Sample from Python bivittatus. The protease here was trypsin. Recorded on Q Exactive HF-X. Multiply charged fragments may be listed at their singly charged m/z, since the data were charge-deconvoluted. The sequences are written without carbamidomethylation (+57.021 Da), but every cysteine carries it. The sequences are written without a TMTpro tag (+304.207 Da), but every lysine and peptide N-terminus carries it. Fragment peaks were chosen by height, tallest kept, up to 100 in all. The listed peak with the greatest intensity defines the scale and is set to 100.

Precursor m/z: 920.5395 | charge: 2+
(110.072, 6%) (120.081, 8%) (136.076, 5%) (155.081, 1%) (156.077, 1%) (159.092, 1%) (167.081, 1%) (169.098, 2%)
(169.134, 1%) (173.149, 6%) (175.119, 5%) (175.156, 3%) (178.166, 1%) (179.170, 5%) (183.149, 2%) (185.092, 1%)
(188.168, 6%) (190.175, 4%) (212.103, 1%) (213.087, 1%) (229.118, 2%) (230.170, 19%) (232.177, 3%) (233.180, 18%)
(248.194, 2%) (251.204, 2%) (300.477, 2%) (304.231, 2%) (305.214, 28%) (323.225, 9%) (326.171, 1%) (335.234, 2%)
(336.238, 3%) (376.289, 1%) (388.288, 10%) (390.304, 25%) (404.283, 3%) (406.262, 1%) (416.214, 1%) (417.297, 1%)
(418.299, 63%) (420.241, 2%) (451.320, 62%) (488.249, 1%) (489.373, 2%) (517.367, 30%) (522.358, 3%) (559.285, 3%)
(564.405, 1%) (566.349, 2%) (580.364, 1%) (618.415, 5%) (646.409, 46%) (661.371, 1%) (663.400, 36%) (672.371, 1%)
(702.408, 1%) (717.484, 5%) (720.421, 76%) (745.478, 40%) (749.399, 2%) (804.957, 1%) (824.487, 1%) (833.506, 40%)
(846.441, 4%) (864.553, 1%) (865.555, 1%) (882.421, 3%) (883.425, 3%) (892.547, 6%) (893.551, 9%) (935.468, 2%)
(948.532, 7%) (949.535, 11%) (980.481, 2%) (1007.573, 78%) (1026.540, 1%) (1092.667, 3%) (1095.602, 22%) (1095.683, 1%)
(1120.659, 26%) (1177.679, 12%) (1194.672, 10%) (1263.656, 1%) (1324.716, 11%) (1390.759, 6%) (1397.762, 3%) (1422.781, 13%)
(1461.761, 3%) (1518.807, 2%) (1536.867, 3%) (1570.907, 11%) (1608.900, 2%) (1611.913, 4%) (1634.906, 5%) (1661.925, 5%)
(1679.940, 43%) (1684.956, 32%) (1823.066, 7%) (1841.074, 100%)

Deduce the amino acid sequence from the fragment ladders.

Since the precursor at m/z 920.5395 has charge 2+, its neutral mass is 1839.064 Da.

Here is the y series, read from the C-terminus and starting from water plus a proton (19.018):
y1 451.320: +432.302 = K(+304.21)
y2 566.349: +115.029 = D
y3 663.400: +97.051 = P
y4 720.421: +57.021 = G
y5 833.506: +113.085 = L/I
y6 948.532: +115.026 = D
y7 1095.602: +147.070 = F
y8 1194.672: +99.070 = V
y10 1422.781: +228.109 = a gap (could be D + L/I, or E + V, or M + P, in either order)
Remainder from the last y ion to MH+: 417.29 = L/I with the terminal +304.21

b series, read from the N-terminus, beginning at a proton (1.007):
b1 418.299: +417.292 = L/I with the terminal +304.21
b2 517.367: +99.068 = V
b3 646.409: +129.042 = E
b4 745.478: +99.069 = V
b5 892.547: +147.069 = F
b6 1007.573: +115.026 = D
b7 1120.659: +113.086 = L/I
b8 1177.679: +57.020 = G
Remaining mass between the last b ion and MH+ - H2O: 644.38 = a gap, not read here

The peptide matched here is IVEVFDIGPDK; its mass is calculated as 1839.064 Da. Note that the steps do not separate L from I.

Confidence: 99%
Annotated peaks:
b6: 1007.573
y4: 720.421
b1: 418.299
y1: 451.320
b3: 646.409
b4: 745.478
y5: 833.506
y3: 663.400
b2: 517.367
tag ion: 305.214
b7: 1120.659
a1: 390.304
y7: 1095.602
y10: 1422.781
b8: 1177.679
y8: 1194.672
imm(F): 120.081
y6: 948.532
b5: 892.547
a3: 618.415
a4: 717.484
a7: 1092.667
a2: 489.373
VE internal: 229.118
y2: 566.349
PD internal: 213.087
GP internal: 155.081
PD-CO internal: 185.092
y4-H2O: 702.408
a5: 864.553